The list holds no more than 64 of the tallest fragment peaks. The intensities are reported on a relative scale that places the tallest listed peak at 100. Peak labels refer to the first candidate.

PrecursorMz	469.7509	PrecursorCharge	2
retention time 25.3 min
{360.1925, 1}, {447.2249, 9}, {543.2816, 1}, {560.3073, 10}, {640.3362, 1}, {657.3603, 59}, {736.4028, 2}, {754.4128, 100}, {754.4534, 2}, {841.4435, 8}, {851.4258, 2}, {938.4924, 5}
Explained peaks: 360.1925 y3 +QGR | 447.2249 y4 +S | 560.3073 y5 +L | 657.3603 y6 +P | 754.4128 y7 +P | 841.4435 y8 +S | 543.2816 y5-NH3 | 640.3362 y6-NH3 | 736.4028 y7-H2O | 938.4924 p
Sequences that fit: {"PSPPLSQGR": "99%"}
Formula: C40H67N13O13
Calculated mass: 937.4981 Da
Mass error: -11.6 ppm
Explained intensity: 98%
Cleavages seen: 6 of 8
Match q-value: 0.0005
Protein: Laccase BP76 (A0A0S3AND7)
Neutral mass: 937.487 Da
Peptide ends: one end was not made by the enzyme

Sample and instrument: Source organism: Neocapritermes taracua. Experimental condition: material: purified blue laccase BP76 protein; extract: LysC and trypsin digest. The peptides result from digestion with trypsin. The peptides were measured on timsTOF SCP.